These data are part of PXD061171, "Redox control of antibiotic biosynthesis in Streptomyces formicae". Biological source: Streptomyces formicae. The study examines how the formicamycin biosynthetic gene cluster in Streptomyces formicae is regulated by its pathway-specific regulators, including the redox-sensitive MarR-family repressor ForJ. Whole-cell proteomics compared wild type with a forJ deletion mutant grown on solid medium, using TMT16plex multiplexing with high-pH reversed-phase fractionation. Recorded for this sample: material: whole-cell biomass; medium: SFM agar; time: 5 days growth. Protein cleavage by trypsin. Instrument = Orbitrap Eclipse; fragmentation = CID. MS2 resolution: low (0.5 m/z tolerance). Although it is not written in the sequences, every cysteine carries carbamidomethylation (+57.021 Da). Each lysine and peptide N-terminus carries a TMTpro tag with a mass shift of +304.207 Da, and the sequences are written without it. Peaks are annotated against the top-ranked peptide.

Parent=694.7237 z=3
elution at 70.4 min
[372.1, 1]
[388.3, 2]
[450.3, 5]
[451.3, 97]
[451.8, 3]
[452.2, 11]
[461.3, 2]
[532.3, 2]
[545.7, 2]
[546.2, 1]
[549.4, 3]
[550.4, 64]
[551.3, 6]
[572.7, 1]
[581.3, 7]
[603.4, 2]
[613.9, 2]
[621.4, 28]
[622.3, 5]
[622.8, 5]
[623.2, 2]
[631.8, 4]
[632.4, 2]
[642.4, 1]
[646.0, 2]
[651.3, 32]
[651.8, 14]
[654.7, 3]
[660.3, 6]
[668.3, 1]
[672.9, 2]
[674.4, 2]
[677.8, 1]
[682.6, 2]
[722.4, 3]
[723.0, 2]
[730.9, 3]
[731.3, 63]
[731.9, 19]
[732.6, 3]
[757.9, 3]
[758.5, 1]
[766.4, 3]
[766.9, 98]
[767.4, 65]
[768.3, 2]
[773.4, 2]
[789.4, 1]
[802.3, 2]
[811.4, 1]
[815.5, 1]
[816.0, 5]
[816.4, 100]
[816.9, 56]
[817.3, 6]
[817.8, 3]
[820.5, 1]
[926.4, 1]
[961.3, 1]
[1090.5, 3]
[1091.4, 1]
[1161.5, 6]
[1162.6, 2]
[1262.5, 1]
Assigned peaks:
y1: 451.3
y2: 550.4
y3: 621.4
b7: 1090.5
b7++: 545.7
b8: 1161.5
b8++: 581.3
b9++: 631.8
b12++: 731.3
b13++: 766.9
b14++: 816.4
y2-H2O: 532.3
y3-H2O: 603.4
b9-H2O++: 622.8
b10-H2O++: 651.3
b12-H2O++: 722.4
b13-H2O++: 757.9
y2 isotope: 551.3
y3 isotope: 622.3
b7 isotope: 1091.4
b8 isotope: 1162.6
Possible peptides:
- LELEGDEATGAAAVK (99%)
Chemical formula: C78[13C]14H154N18[15N]4O31; Calculated monoisotopic mass: 2081.1501 Da; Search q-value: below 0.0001; Source protein: Chaperonin GroEL (groEL, A0A291QB28); Residues: 427-441; Measured neutral mass: 2081.149 Da; Order not shown by the fragments: L1-E7, G10-A12